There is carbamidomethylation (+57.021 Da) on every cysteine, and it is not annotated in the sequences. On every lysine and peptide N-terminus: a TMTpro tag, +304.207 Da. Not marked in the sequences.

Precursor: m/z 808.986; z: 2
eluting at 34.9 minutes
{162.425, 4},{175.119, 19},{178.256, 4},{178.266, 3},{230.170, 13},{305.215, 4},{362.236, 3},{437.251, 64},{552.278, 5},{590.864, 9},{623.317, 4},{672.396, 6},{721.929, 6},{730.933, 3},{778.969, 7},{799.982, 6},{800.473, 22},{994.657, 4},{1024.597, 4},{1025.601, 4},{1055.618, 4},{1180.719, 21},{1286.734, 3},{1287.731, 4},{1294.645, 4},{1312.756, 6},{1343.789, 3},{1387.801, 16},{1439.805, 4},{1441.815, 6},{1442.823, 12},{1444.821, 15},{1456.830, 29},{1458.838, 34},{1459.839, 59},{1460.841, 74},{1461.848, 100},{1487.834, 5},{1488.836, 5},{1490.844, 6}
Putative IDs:
* GSLKADYVR | 0.99
Share of listed intensity explained: 30%; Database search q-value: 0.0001; Taxon: Mus musculus; Order not shown by the fragments: S2-L3
Annotated peaks: 437.251 is y_3, 800.473 is parent-NH3^2, 1180.719 is b_6, 175.119 is y_1, 590.864 is b_6^2, 721.929 is b_8^2, 672.396 is b_7^2, 799.982 is parent-H2O^2, 552.278 is y_4, 305.215 is whole tag, 994.657 is b_4, 1055.618 is y_6, 623.317 is y_5, 362.236 is b_1, 1343.789 is b_7

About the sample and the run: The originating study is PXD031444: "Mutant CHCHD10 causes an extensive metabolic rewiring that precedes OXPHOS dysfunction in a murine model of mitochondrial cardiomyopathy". Species sampled: Mus musculus. Sample details: material: heart. Protease: trypsin. Spectra were acquired by HCD fragmentation; the instrument was Orbitrap Fusion Lumos.